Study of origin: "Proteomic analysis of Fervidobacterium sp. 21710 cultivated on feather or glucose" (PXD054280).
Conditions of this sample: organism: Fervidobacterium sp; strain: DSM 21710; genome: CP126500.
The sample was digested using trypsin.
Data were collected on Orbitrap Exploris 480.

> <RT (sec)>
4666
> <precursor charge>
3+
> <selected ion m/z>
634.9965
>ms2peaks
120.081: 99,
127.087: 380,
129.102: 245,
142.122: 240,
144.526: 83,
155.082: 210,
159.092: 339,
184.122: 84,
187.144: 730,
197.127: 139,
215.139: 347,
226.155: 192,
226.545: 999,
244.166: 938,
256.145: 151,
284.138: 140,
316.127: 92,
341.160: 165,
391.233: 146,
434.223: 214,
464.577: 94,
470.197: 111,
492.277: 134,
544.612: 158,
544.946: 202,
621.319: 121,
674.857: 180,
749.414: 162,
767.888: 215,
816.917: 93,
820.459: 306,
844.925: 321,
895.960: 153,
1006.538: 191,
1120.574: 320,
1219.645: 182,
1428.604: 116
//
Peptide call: ITGPWEVNWAKETFPK, probability 99%
Mods: none; Calculated mass: 1901.9676 Da; Error: +0.0 ppm; Backbone bonds with an ion: 13 of 15; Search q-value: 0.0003
Ion assignments: F immonium 120.081, int(GP-CO) 127.087, y1-H2O 129.102, int(GP) 155.082, W immonium 159.092, a2 187.144, b2-H2O 197.127, b2 215.139, y2-H2O 226.155, y2 244.166, int(PW-CO) 256.145, int(PW) 284.138, int(WE) 316.127, int(GPW) 341.160, y3 391.233, y4 492.277, y13+++ 544.612, y13+++ isotope 544.946, y5 621.319, y11++ 674.857, y6 749.414, y12++ 767.888, y7 820.459, y14++ 844.925, y8 1006.538, y9 1120.574, y10 1219.645